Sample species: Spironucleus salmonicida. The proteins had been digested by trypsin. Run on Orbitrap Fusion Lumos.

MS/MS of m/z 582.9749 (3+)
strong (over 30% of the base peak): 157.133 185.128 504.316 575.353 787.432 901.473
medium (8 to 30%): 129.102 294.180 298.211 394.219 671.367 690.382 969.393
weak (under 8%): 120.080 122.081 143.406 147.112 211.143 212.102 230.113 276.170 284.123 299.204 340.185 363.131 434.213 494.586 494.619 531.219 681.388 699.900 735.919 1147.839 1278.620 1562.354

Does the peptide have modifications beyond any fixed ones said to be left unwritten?
Yes, list oxidation on M9.

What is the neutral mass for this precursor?
1745.903 Da, found by subtracting 1.00728 from the m/z and multiplying the difference by 3.

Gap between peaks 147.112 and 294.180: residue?
The spacing comes out at 147.068. That corresponds to phenylalanine (F), residue mass 147.068.

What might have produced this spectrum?
- AILATGATM(ox)NPDAPLFK 0.99

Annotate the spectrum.
120.08 [immonium F], 129.10 [y1-H2O], 147.11 [y1], 157.13 [a2], 185.13 [b2], 211.14 [PL internal], 212.10 [NP internal], 230.11 [ATG internal], 276.17 [y2-H2O], 284.12 [PDA internal], 294.18 [y2], 298.21 [b3], 363.13 [TM(ox)N internal], 394.22 [y7++], 504.32 [y4], 575.35 [y5], 681.39 [b8-H2O], 690.38 [y6], 787.43 [y7], 901.47 [y8]